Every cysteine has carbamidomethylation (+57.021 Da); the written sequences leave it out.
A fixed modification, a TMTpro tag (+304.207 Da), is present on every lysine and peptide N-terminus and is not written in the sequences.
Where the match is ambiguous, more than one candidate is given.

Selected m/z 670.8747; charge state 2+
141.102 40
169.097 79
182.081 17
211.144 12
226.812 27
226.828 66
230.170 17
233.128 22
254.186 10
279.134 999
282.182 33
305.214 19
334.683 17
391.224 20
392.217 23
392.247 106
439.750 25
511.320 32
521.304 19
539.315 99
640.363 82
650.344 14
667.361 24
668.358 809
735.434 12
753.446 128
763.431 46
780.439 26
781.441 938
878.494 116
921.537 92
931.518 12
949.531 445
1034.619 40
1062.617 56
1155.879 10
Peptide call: SFELPALPY [99%]
Chemical formula: C59[13C]7H98N10[15N]2O17; Calculated mass: 1339.7348 Da; Cleavages seen: 8 of 8; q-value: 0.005; Precursor neutral mass: 1339.735 Da; Peptide ends: one end was not made by the enzyme; Stretches of unproven order: none
Fragment matches: 279.13: y2, 781.44: b4, 668.36: b3, 949.53: b6, 753.45: a4, 878.49: b5, 392.25: b1, 539.32: b2, 921.54: a6, 640.36: a3, 169.10: internal PA, 1062.62: b7, 763.43: b4-H2O, 141.10: internal PA-CO, 1034.62: a7, 282.18: internal LPA, 511.32: a2, 392.22: y3, 521.30: b2-H2O, 305.21: intact tag, 182.08: y1, 650.34: b3-H2O, 211.14: internal LP, 931.52: b6-H2O

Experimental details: The digest was prepared with trypsin. Note that the instrument was Orbitrap Fusion Lumos.